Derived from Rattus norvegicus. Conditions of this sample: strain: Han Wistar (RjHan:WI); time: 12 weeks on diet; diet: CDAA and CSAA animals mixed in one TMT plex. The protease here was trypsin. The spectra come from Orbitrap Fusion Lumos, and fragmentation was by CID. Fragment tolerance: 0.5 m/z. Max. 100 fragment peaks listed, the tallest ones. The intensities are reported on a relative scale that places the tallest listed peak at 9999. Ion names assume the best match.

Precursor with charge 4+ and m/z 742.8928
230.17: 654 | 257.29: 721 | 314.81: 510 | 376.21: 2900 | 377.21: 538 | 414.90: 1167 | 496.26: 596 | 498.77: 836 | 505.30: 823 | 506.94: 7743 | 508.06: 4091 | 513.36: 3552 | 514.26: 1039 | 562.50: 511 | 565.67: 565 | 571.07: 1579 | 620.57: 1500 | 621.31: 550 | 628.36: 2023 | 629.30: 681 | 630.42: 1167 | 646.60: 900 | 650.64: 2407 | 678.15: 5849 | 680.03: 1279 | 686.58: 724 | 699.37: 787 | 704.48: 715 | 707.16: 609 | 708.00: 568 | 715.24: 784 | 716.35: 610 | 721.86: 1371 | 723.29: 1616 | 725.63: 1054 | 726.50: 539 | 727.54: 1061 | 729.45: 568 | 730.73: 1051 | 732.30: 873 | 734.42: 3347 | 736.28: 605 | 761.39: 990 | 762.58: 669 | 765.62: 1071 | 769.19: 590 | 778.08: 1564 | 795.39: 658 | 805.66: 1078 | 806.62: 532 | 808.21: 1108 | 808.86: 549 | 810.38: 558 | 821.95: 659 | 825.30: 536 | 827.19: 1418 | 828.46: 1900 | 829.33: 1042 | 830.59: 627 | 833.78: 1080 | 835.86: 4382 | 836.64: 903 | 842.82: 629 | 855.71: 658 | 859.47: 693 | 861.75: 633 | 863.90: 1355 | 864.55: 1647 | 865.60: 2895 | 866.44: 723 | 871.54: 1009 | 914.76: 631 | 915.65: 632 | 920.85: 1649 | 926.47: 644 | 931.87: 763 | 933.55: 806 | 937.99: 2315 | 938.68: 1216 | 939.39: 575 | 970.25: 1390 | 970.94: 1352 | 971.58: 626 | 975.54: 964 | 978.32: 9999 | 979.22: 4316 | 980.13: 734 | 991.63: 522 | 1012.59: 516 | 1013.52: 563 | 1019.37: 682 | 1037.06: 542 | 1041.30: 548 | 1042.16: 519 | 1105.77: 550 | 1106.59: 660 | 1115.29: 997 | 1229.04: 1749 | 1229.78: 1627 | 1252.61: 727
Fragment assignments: 376.21: y1 | 513.36: y2 | 628.36: y3 | 828.46: y5 | 414.90: y5++ | 650.64: y9++ | 808.21: y12++ | 865.60: y13++ | 1012.59: b4 | 506.94: b4++ | 571.07: b5++ | 620.57: b6++ | 678.15: b7++ | 734.42: b8++ | 778.08: b9++ | 835.86: b10++ | 863.90: b11++ | 920.85: b12++ | 978.32: b13++ | 1229.04: b17++ | 496.26: y2-NH3 | 377.21: y1 iso1 | 514.26: y2 iso1 | 629.30: y3 iso1 | 829.33: y5 iso1
Candidate: (+229.16)-K(+229.16)YFDQVDISN(+0.98)GLDWSLDHK(+229.16) [high, 99%]
Formula: C127[13C]12H209N28[15N]3O40
Calculated mass: 2967.5587 Da
Explained intensity: 48%
Organism: Rattus norvegicus
Stretches of unproven order: K1-D4, S15-L16